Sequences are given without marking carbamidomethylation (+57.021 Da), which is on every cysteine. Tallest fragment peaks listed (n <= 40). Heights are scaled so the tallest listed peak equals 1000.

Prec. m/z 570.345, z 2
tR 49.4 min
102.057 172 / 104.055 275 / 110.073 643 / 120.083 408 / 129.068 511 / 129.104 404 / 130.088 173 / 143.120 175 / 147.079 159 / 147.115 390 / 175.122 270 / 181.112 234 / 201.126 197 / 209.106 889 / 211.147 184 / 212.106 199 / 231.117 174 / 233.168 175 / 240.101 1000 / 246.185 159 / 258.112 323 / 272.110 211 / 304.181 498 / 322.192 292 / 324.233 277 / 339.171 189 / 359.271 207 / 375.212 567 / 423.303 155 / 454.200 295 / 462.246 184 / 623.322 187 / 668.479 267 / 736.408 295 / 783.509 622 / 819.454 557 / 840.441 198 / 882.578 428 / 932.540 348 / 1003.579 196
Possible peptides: {"EQVDVPIIVK": "99%"}
Elemental formula: C52H90N12O16
Theoretical neutral mass: 1138.6598 Da
From protein: Isopentenyl-diphosphate delta-isomerase (fni, A0A291KEN9)
Protein positions: 181-190
Species: Brochothrix thermosphacta
Neutral mass: 1138.675 Da
Order not shown by the fragments: E1-Q2, V5-I7
Marked peaks: 102.057 a1, 129.104 y1-18, 130.088 y1-17, 147.115 y1, 240.101 b2-18, 246.185 y2, 258.112 b2, 324.233 int PII, 339.171 b3-18, 359.271 y3, 423.303 int VPII, 454.200 b4-18, 668.479 y6, 783.509 y7, 882.578 y8
Apparently also in the isolation window: HALPFLSPMK [z=2] - 209.106 b2, 322.192 b3, 375.212 y3, 462.246 y4, 819.454 y7, 932.540 y8, 1003.579 y9

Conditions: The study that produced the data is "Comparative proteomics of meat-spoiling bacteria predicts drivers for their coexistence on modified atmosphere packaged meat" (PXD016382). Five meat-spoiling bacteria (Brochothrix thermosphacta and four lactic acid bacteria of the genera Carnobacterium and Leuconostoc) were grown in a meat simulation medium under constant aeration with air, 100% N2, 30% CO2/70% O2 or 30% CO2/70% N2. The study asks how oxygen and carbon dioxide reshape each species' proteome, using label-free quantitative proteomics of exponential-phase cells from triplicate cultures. Conditions of this sample: material: bacterial cells; medium: meat simulation medium; time: exponential growth phase. The enzyme used for digestion was trypsin. Instrument: Q Exactive HF-X (fragmentation by HCD).